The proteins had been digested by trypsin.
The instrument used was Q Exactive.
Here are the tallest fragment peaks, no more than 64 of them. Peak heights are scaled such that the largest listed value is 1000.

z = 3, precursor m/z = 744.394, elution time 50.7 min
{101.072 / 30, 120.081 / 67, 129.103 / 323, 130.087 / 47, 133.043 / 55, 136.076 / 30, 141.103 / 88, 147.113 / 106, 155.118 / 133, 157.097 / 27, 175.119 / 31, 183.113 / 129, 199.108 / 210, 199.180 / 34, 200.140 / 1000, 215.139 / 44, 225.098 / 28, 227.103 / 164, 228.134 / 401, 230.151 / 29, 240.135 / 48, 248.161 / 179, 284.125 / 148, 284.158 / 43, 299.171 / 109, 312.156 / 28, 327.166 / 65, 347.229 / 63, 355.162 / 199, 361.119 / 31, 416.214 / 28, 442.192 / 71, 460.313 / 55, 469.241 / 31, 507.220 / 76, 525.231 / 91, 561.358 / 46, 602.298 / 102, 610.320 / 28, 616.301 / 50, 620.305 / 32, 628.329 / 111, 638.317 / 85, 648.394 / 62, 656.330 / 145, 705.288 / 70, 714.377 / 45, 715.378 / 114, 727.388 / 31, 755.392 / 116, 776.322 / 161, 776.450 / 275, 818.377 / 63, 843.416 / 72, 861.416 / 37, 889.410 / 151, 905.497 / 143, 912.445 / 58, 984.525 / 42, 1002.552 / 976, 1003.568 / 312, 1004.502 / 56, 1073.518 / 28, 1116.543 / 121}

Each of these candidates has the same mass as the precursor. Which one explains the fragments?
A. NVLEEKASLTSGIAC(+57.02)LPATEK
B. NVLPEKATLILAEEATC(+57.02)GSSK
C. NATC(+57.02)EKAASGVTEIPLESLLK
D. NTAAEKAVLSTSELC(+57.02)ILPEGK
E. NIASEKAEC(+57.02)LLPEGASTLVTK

Best fit: E

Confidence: 0.99
Peak identities:
129.103 → y1-H2O
130.087 → y1-NH3
133.043 → imm C(cam)
147.113 → y1
199.108 → internal PE-CO
200.140 → a2
215.139 → internal TL
227.103 → internal PE
228.134 → b2
230.151 → y2-H2O
248.161 → y2
284.125 → internal PEG
299.171 → b3
347.229 → y3
355.162 → internal PEGA
361.119 → internal AEC(+57.02)
416.214 → internal ASEK
442.192 → internal PEGAS
460.313 → y4
561.358 → y5
648.394 → y6
714.377 → b7
776.450 → y8
843.416 → b8
905.497 → y9
984.525 → y10-H2O
1002.552 → y10
1116.543 → b10